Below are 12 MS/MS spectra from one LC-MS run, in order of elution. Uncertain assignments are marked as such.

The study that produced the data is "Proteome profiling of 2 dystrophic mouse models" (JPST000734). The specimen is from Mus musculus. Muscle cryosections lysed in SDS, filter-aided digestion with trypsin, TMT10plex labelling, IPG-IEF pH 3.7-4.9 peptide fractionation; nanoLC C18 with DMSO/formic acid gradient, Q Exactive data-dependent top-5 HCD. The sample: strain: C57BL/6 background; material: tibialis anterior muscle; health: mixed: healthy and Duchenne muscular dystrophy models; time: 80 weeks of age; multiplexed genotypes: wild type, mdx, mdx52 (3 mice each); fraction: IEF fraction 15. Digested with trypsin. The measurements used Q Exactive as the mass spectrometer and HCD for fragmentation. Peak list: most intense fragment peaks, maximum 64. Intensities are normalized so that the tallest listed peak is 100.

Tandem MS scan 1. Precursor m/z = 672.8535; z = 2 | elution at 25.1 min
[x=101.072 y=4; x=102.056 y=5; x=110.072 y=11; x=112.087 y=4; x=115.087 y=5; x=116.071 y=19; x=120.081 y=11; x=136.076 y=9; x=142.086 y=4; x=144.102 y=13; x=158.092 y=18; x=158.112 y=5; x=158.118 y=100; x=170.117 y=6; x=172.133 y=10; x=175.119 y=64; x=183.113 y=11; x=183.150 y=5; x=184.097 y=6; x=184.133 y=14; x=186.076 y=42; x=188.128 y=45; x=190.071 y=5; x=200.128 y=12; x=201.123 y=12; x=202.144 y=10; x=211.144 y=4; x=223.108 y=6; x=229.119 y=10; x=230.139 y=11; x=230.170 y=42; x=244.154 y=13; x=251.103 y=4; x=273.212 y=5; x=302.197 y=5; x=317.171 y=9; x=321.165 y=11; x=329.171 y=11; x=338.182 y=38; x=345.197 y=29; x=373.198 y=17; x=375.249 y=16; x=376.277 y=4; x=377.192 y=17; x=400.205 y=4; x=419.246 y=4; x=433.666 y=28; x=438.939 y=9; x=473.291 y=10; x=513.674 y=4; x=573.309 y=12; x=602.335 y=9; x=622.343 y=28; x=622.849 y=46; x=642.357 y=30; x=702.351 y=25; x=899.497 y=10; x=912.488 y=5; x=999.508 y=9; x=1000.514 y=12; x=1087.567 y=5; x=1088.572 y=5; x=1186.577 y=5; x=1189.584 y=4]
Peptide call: (+229.16)-DK(+100.02)EPLQER as its M+1 isotope, probability 0.90
Formula: C54[13C]4H95N14[15N]O21; Intensity explained: 27%; Cleavages seen: 6 of 7
Peaks accounted for: 175.119 is y(1); 230.170 is cleaved tag; 642.357 is y(5); 345.197 is b(1); 702.351 is b(3); 158.092 is y(1)-NH3; 1000.514 is y(7) iso1; 573.309 is b(2); 999.508 is y(7); 912.488 is b(5); 102.056 is imm(E); 400.205 is b(4)^2+; 112.087 is imm(R-NH3); 101.072 is imm(Q)

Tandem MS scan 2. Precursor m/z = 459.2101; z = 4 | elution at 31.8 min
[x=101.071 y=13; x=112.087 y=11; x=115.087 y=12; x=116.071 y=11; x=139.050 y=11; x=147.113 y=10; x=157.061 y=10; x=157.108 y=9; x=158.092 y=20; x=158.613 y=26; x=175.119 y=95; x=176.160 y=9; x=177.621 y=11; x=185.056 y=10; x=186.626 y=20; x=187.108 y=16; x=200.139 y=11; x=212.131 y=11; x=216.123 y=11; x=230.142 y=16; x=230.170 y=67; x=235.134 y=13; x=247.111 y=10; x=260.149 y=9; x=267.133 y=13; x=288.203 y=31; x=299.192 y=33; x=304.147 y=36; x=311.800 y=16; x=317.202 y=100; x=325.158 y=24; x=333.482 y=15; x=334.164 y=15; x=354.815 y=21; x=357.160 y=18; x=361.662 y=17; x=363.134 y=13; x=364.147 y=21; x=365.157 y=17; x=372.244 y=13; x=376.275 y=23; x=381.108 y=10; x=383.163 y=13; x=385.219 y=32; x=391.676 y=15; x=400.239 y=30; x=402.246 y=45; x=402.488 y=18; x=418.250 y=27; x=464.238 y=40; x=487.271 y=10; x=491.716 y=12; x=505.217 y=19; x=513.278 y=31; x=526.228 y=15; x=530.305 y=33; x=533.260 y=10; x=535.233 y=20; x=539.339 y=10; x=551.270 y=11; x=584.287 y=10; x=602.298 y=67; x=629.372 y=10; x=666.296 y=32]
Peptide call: (+229.16)-SM(+15.99)SDVSAEDVQNLR + a calcium ion in place of two protons (+37.947 Da) (site open), probability 0.90
Peaks accounted for: 317.202 is b(1); 175.119 is y(1); 602.298 is b(4)-CH4SO; 230.170 is cleaved tag; 402.246 is y(3); 464.238 is b(2); 530.305 is y(4); 385.219 is y(3)-NH3; 666.296 is b(4); 513.278 is y(4)-NH3; 288.203 is y(2); 400.239 is b(2)-CH4SO; 535.233 is y(9)^2+; 158.092 is y(1)-NH3; 187.108 is int VS; 526.228 is y(9)-H2O^2+; 391.676 is y(6)^2+; 101.071 is imm(Q); 383.163 is y(6)-NH3^2+; 491.716 is y(8)^2+; 551.270 is b(3); 112.087 is imm(R-NH3); 533.260 is b(3)-H2O; 629.372 is y(5); 487.271 is b(3)-CH4SO; 381.108 is int D(+37.95)VQ; 157.108 is y(1)-H2O

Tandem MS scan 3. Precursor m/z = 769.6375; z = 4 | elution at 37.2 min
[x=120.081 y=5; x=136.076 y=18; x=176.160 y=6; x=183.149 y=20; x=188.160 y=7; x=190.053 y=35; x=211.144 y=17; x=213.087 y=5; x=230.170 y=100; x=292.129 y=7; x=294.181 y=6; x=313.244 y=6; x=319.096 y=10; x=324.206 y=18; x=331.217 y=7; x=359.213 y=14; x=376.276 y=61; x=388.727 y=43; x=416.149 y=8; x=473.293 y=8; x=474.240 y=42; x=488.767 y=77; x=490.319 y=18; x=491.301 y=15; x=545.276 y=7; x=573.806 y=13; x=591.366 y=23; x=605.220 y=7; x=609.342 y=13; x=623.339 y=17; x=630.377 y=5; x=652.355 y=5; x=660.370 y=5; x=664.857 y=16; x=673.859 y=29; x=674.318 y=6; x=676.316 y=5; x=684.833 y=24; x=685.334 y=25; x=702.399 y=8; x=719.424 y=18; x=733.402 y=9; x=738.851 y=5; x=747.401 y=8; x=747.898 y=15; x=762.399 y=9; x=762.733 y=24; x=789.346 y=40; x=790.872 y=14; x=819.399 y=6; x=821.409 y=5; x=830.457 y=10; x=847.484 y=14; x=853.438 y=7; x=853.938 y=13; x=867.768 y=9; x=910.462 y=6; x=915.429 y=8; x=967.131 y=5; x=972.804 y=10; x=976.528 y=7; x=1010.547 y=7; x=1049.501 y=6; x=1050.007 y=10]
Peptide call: (+229.16)-EDAEDK(+229.16)VTFPDNYDAEERDK(+229.16) as its M+2 isotope, probability 0.98
Formula: C124[13C]12H208N29[15N]3O48; Intensity explained: 71%; Cleavages seen: 16 of 19; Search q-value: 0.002
Peaks accounted for: 230.170 is cleaved tag; 488.767 is y(6)^2+; 376.276 is y(1); 388.727 is y(4)^2+; 474.240 is b(2); 789.346 is b(5); 673.859 is b(8)^2+; 685.334 is y(9)^2+ iso1; 684.833 is y(9)^2+; 762.733 is y(15)^3+ iso1; 136.076 is imm(Y); 324.206 is y(3)^2+; 623.339 is b(7)^2+; 664.857 is b(8)-H2O^2+; 491.301 is y(2); 747.898 is b(9)^2+ iso1; 790.872 is y(11)^2+; 359.213 is b(1); 573.806 is b(6)^2+; 853.938 is b(11)^2+ iso1; 1050.007 is b(14)^2+ iso1; 762.399 is y(15)^3+; 747.401 is b(9)^2+; 473.293 is y(2)-H2O; 853.438 is b(11)^2+; 976.528 is y(6); 545.276 is b(3); 605.220 is int PDNYD; 331.217 is a(1); 674.318 is b(4); 1049.501 is b(14)^2+; 910.462 is b(12)^2+; 676.316 is y(9)-NH3^2+; 630.377 is y(3)-NH3; 213.087 is int PD; 120.081 is imm(F)

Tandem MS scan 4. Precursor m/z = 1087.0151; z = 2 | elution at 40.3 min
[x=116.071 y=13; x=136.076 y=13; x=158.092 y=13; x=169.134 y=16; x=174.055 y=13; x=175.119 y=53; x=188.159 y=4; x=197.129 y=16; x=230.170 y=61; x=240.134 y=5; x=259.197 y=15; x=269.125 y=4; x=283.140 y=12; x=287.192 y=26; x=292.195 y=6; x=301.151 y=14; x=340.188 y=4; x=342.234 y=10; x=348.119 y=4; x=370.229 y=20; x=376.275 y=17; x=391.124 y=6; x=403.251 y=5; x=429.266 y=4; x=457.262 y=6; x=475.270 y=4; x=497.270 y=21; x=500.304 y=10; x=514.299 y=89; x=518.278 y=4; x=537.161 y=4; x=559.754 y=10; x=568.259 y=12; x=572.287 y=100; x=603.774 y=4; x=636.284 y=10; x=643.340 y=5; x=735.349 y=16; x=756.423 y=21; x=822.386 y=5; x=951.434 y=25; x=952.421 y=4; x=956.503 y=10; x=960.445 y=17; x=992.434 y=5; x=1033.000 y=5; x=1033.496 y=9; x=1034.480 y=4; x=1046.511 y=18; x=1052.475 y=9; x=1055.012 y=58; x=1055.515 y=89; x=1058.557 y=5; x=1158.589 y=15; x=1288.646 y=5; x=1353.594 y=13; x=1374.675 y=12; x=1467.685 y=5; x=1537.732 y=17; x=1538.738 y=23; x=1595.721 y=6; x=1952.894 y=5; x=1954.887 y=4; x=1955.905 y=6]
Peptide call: (+229.16)-GM(+15.99)SDYSETTAEIEPVE(+14.02)R, probability 0.90
Formula: C88[13C]4H146N21[15N]O36S; Intensity explained: 71%; Cleavages seen: 9 of 16; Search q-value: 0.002
Peaks accounted for: 572.287 is b(4)-CH4SO; 1055.515 is precursor-CH4SO^2+ iso1; 514.299 is y(4); 230.170 is cleaved tag; 1055.012 is precursor-CH4SO^2+; 175.119 is y(1); 287.192 is b(1); 1538.738 is y(13) iso1; 497.270 is y(4)-NH3; 756.423 is y(6); 370.229 is b(2)-CH4SO; 1537.732 is y(13); 735.349 is b(5)-CH4SO; 259.197 is a(1); 1158.589 is y(10); 301.151 is y(2)-NH3; 136.076 is imm(Y); 1353.594 is b(11)-CH4SO; 158.092 is y(1)-NH3; 1374.675 is y(12); 956.503 is y(8); 636.284 is b(4); 1052.475 is b(8)-CH4SO; 1595.721 is b(13)-CH4SO; 457.262 is b(3)-CH4SO; 822.386 is b(6)-CH4SO; 643.340 is y(5); 340.188 is int IEP

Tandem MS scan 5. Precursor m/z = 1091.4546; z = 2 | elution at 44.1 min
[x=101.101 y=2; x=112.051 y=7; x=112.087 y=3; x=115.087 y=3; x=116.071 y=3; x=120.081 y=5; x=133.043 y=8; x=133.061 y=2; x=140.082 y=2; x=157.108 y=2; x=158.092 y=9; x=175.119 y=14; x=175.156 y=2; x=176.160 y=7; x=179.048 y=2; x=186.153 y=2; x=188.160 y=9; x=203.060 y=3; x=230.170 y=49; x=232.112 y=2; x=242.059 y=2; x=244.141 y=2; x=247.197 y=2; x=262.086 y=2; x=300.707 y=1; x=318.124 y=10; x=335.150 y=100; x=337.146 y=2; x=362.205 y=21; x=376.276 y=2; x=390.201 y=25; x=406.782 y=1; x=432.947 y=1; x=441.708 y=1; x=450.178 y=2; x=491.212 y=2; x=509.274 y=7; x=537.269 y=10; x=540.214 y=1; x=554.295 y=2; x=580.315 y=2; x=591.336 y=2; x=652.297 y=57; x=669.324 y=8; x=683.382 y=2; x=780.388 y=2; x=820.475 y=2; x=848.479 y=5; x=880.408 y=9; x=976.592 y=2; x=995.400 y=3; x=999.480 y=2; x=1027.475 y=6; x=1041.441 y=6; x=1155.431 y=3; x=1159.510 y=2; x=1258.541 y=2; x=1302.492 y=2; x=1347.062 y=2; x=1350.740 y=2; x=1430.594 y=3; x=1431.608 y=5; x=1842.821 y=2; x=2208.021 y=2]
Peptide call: (+229.16)-C(+57.02)FDK(+100.02)FC(+57.02)ANTC(+57.02)VDC(+57.02)R, probability 0.90
Formula: C86[13C]4H137N24[15N]O30S4; Intensity explained: 76%; Cleavages seen: 10 of 13; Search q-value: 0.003
Peaks accounted for: 335.150 is y(2); 652.297 is b(3); 230.170 is cleaved tag; 390.201 is b(1); 362.205 is a(1); 175.119 is y(1); 318.124 is y(2)-NH3; 537.269 is b(2); 158.092 is y(1)-NH3; 880.408 is b(4); 133.043 is imm(C(cam)); 509.274 is a(2); 1027.475 is b(5); 120.081 is imm(F); 995.400 is y(8); 112.087 is imm(R-NH3); 1155.431 is y(9); 999.480 is a(5); 1258.541 is b(7); 491.212 is int FDK(+100.02); 1302.492 is y(10); 450.178 is y(3); 157.108 is y(1)-H2O; 262.086 is int TC(+57.02)

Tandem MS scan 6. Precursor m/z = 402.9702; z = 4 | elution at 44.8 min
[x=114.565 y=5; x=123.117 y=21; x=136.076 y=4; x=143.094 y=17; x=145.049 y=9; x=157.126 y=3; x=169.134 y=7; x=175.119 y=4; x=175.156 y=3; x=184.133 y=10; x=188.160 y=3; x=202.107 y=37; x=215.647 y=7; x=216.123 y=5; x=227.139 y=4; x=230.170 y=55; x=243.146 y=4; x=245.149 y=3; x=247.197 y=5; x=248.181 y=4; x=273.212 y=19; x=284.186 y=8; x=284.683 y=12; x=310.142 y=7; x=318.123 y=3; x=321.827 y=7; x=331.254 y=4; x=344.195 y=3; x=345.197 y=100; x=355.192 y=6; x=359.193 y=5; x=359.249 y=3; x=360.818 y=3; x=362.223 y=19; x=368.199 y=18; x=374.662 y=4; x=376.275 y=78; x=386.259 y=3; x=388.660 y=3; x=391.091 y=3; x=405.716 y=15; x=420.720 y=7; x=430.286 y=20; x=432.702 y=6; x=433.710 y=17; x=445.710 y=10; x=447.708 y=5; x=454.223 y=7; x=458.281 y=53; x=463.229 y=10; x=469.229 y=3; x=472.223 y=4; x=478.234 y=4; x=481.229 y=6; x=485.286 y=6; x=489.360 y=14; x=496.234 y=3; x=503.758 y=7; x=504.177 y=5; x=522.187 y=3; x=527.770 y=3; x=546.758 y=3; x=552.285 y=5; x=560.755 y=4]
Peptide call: (+229.16)-DIPVDSPELK(+229.16) and a calcium ion in place of two protons (+37.947 Da), position not fixed by the fragments, probability 0.90
Peaks accounted for: 345.197 is b(1); 376.275 is y(1); 230.170 is cleaved tag; 458.281 is b(2); 430.286 is a(2); 368.199 is y(4)-H2O^2+; 489.360 is y(2); 420.720 is y(5)^2+; 478.234 is y(6)^2+; 359.249 is y(1)-NH3; 469.229 is y(6)-H2O^2+; 527.770 is y(7)^2+

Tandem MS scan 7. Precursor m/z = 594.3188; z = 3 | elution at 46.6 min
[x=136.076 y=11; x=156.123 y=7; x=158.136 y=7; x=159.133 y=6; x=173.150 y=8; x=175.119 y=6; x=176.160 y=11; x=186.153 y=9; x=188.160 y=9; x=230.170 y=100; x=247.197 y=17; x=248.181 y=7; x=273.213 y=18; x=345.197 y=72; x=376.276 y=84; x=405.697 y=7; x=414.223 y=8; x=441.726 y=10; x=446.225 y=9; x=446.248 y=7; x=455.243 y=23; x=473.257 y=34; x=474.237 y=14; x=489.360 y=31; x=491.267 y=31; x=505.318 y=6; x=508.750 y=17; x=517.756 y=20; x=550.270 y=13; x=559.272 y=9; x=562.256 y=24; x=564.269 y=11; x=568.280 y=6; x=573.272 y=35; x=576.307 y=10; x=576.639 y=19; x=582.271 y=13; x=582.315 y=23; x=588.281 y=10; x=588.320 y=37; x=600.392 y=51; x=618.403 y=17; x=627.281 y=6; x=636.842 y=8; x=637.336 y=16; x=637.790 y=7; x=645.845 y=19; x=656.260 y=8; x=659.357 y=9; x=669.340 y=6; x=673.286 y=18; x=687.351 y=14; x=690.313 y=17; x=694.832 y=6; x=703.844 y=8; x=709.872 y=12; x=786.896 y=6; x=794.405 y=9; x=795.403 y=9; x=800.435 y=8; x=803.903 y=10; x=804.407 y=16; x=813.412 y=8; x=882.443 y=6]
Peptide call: (+229.16)-DENVIVPEEIK(+229.16) plus a calcium ion in place of two protons (+37.947 Da), site not determined, probability 0.90
Peaks accounted for: 230.170 is cleaved tag; 376.276 is y(1); 345.197 is b(1); 600.392 is y(3)-H2O; 588.320 is precursor-H2O^3+; 489.360 is y(2); 645.845 is y(9)-NH3^2+; 618.403 is y(3); 687.351 is b(4); 474.237 is b(2); 709.872 is y(10)-H2O^2+; 588.281 is b(3); 441.726 is y(5)^2+; 659.357 is a(4); 800.435 is b(5); 446.248 is a(2); 882.443 is y(5); 669.340 is b(4)-H2O

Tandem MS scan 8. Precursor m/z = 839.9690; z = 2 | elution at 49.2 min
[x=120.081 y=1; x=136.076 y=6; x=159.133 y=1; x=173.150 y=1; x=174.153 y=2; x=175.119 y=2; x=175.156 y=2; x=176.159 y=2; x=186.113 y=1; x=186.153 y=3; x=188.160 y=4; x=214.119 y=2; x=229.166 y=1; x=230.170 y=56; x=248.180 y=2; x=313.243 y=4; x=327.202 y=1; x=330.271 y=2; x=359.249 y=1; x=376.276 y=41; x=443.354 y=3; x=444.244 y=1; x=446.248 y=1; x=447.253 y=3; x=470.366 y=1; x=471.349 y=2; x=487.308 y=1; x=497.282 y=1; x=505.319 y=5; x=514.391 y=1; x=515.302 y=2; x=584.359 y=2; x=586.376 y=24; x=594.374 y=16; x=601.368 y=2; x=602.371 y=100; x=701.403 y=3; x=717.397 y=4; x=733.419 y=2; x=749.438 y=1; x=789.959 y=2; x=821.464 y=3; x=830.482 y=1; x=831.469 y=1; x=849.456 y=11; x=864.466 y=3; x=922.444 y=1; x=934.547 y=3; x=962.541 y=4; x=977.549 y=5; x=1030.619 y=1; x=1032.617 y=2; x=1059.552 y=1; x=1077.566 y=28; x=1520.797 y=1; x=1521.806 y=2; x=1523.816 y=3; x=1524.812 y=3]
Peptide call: (+229.16)-LYDK(+100.02)IDPEK(+229.16), probability 0.90
Formula: C71[13C]8H125N13[15N]2O24; Intensity explained: 69%; Cleavages seen: 5 of 8; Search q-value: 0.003
Peaks accounted for: 602.371 is y(3); 230.170 is cleaved tag; 376.276 is y(1); 1077.566 is b(6); 849.456 is b(4); 136.076 is imm(Y); 505.319 is y(2); 962.541 is b(5); 717.397 is y(4); 821.464 is a(4); 934.547 is a(5); 584.359 is y(3)-H2O; 359.249 is y(1)-NH3; 830.482 is y(5); 1059.552 is b(6)-H2O; 487.308 is y(2)-H2O

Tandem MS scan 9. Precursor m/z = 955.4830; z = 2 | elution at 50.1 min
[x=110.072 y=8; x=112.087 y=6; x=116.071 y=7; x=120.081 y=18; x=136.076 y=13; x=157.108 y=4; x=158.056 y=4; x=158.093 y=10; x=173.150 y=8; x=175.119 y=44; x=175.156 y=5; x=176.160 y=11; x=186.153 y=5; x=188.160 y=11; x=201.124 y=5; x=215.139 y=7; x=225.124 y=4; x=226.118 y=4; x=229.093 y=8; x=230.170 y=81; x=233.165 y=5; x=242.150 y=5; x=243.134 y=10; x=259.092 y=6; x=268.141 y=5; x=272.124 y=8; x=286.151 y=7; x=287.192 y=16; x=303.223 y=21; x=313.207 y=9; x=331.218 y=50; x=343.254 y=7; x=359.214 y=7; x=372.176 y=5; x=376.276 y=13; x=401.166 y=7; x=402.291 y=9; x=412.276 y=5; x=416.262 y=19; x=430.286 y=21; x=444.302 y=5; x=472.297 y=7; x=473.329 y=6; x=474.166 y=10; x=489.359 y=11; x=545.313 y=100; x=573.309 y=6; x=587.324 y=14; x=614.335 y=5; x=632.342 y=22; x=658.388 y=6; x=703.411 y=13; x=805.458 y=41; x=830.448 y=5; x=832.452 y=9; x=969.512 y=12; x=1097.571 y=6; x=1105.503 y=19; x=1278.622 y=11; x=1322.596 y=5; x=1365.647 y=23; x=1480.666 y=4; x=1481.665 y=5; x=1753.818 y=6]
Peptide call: (+229.16)-TVDSPTC(+57.02)DFLELQR, probability 0.99
Formula: C79[13C]4H133N20[15N]O28S; Intensity explained: 68%; Cleavages seen: 10 of 13; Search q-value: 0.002; Peptide ends: one end was not made by the enzyme
Peaks accounted for: 545.313 is b(3); 230.170 is cleaved tag; 331.218 is b(1); 175.119 is y(1); 805.458 is y(6); 1365.647 is b(10); 632.342 is b(4); 303.223 is a(1); 430.286 is b(2); 416.262 is y(3); 1105.503 is b(8); 120.081 is imm(F); 1278.622 is y(10); 474.166 is int PTC(+57.02)D; 158.093 is y(1)-NH3; 243.134 is int LE; 402.291 is a(2); 286.151 is y(2)-NH3; 401.166 is int DSPT; 215.139 is int LE-CO; 658.388 is y(5); 112.087 is imm(R-NH3); 242.150 is int LQ; 830.448 is b(6); 412.276 is b(2)-H2O; 614.335 is b(4)-H2O; 1481.665 is y(12) iso1; 1480.666 is y(12); 157.108 is y(1)-H2O; 225.124 is int LE-H2O

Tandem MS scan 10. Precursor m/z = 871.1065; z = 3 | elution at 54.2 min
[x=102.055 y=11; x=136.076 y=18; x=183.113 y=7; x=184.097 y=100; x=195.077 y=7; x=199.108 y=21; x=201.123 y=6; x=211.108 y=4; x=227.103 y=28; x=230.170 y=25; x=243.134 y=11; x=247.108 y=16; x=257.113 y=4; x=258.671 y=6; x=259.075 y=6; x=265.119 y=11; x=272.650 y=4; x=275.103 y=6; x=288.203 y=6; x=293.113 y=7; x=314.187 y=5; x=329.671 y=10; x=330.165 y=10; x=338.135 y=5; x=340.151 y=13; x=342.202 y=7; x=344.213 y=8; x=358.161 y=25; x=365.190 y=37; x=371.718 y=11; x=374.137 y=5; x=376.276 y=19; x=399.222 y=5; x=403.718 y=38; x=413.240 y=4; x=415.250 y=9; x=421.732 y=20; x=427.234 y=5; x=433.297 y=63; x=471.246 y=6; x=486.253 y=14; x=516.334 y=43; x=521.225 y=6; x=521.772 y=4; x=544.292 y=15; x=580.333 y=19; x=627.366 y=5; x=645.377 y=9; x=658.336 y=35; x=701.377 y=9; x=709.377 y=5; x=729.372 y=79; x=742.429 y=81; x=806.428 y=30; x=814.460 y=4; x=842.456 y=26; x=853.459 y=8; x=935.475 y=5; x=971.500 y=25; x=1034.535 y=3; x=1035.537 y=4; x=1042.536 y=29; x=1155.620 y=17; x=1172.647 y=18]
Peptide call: (+229.16)-NAENAIEALK(+100.02)EYEPEM(+15.99)GK(+229.16) as its M+1 isotope, probability 0.90
Formula: C107[13C]8H182N24[15N]2O40S; Intensity explained: 60%; Cleavages seen: 15 of 17
Peaks accounted for: 742.429 is y(5)-CH4SO; 729.372 is b(5); 433.297 is y(2); 516.334 is y(3)-CH4SO; 403.718 is y(5)^2+; 658.336 is b(4); 806.428 is y(5); 1042.536 is b(8); 842.456 is b(6); 971.500 is b(7); 230.170 is cleaved tag; 580.333 is y(3); 376.276 is y(1); 136.076 is imm(Y); 1155.620 is b(9); 544.292 is b(3); 371.718 is y(5)-CH4SO^2+; 102.055 is imm(E); 645.377 is y(4)-CH4SO; 701.377 is a(5); 415.250 is b(2); 344.213 is b(1); 471.246 is int LK(+100.02)E; 521.225 is int K(+100.02)EY; 709.377 is y(4); 935.475 is y(6); 374.137 is int PEM(+15.99); 413.240 is int ALK(+100.02); 814.460 is a(6); 1035.537 is y(7)-CH4SO iso1; 1034.535 is y(7)-CH4SO

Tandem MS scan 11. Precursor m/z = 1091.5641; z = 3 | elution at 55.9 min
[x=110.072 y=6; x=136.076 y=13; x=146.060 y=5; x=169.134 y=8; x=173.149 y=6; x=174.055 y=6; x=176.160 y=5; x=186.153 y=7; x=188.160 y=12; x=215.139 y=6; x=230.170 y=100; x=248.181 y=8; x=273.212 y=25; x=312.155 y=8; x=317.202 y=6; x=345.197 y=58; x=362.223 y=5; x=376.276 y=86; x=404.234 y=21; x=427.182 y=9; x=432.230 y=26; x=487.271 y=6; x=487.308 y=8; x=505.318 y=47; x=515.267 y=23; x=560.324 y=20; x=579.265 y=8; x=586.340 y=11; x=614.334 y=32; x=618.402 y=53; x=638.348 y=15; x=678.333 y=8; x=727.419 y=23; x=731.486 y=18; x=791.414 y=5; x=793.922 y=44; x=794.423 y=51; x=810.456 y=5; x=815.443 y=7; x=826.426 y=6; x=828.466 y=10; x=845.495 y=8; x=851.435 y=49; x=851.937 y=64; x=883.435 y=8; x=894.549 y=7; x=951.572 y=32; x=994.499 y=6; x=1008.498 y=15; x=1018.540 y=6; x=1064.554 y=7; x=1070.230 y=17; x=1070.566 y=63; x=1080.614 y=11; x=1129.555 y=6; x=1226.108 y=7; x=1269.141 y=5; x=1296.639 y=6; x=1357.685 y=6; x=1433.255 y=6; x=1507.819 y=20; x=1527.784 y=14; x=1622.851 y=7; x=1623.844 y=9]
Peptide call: (+229.16)-DSM(+15.99)VLTW(+3.99)TRPVDDGGAEIEGYILEK(+229.16), probability 0.80; else something unlisted, probability 0.20
Peaks accounted for: 230.170 is cleaved tag; 376.276 is y(1); 1070.566 is precursor-CH4SO^3+ iso1; 345.197 is b(1); 618.402 is y(3); 505.318 is y(2); 614.334 is b(4)-CH4SO; 951.572 is y(6); 432.230 is b(2); 727.419 is b(5)-CH4SO; 515.267 is b(3)-CH4SO; 404.234 is a(2); 1507.819 is y(12); 731.486 is y(4); 1070.230 is precursor-CH4SO^3+; 136.076 is imm(Y); 1080.614 is y(7); 828.466 is b(6)-CH4SO; 427.182 is int PVDD; 1623.844 is y(13) iso1; 579.265 is b(3); 312.155 is int PVD; 883.435 is b(13)^2+; 678.333 is b(4); 487.308 is y(2)-H2O; 1622.851 is y(13); 894.549 is y(5); 1018.540 is b(7)-CH4SO; 317.202 is a(1); 791.414 is b(5)

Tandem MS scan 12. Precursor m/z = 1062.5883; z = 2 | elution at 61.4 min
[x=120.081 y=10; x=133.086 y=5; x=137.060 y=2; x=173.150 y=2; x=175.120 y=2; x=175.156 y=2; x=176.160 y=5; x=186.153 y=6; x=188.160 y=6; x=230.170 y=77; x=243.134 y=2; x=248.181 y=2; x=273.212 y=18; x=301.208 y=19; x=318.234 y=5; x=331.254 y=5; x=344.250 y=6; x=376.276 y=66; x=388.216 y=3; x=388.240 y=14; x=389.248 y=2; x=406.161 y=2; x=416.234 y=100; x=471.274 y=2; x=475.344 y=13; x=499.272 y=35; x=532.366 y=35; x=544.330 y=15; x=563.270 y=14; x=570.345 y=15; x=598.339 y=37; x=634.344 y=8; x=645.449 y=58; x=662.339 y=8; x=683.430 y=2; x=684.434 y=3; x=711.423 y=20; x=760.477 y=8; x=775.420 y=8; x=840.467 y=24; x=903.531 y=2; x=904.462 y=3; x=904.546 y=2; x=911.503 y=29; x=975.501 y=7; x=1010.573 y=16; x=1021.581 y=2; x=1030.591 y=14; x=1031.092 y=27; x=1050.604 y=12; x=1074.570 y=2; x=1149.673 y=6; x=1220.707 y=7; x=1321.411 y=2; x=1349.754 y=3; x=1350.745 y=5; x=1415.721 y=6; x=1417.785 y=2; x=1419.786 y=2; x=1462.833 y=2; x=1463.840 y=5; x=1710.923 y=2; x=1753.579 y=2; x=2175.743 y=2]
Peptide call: (+229.16)-ADM(+15.99)VIEAVFE(+14.02)DLGVK(+229.16), probability 0.90
Formula: C90[13C]8H160N18[15N]2O29S; Intensity explained: 86%; Cleavages seen: 14 of 14; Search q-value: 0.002
Peaks accounted for: 416.234 is b(2); 230.170 is cleaved tag; 376.276 is y(1); 645.449 is y(4); 598.339 is b(4)-CH4SO; 499.272 is b(3)-CH4SO; 532.366 is y(3); 911.503 is b(7)-CH4SO; 1031.092 is precursor-CH4SO^2+ iso1; 840.467 is b(6)-CH4SO; 711.423 is b(5)-CH4SO; 301.208 is b(1); 273.212 is a(1); 1010.573 is b(8)-CH4SO; 1030.591 is precursor-CH4SO^2+; 563.270 is b(3); 388.240 is a(2); 475.344 is y(2); 1050.604 is y(7); 120.081 is imm(F); 662.339 is b(4); 760.477 is y(5); 634.344 is a(4); 775.420 is b(5); 975.501 is b(7); 1220.707 is y(9); 1149.673 is y(8); 1415.721 is b(11)-CH4SO; 904.462 is b(6); 1349.754 is y(10); 903.531 is y(6); 243.134 is int IE; 406.161 is int FE(+14.02)D; 1074.570 is b(8); 1462.833 is y(11)